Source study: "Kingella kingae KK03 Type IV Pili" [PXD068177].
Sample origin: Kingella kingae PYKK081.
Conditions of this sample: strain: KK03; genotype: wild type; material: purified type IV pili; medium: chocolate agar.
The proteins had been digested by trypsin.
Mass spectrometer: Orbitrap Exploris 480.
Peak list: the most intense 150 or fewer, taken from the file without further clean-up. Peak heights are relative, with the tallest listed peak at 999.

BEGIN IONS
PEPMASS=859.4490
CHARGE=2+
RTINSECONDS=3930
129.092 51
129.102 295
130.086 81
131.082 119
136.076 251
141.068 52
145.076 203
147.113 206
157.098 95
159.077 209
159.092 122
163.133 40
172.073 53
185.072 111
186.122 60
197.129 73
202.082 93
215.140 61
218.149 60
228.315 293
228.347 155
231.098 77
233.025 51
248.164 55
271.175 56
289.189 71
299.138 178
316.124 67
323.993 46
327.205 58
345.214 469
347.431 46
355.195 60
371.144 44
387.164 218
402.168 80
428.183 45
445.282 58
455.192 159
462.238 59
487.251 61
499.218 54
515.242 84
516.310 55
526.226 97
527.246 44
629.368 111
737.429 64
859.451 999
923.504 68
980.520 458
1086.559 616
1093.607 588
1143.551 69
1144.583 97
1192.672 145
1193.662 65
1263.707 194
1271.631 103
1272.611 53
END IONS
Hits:
#1 YYQAVIGADYALSKR (prob. 90%)
Modified residues: none
Calculated mass: 1716.8835 Da
Bonds covered: 6 of 14
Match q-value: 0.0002
Protein's organism: Kingella kingae
Precursor neutral mass: 1716.883 Da
Order not fixed by the main ion series: Y1-Q3, A8-D9, Y10-R15
Annotation: 136.076 (immonium Y) | 299.138 (a2) | 455.192 (b3) | 462.238 (internal YQAV) | 526.226 (b4) | 737.429 (y6) | 859.451 (p²⁺) | 923.504 (y8) | 980.520 (y9) | 1093.607 (y10) | 1192.672 (y11) | 1263.707 (y12)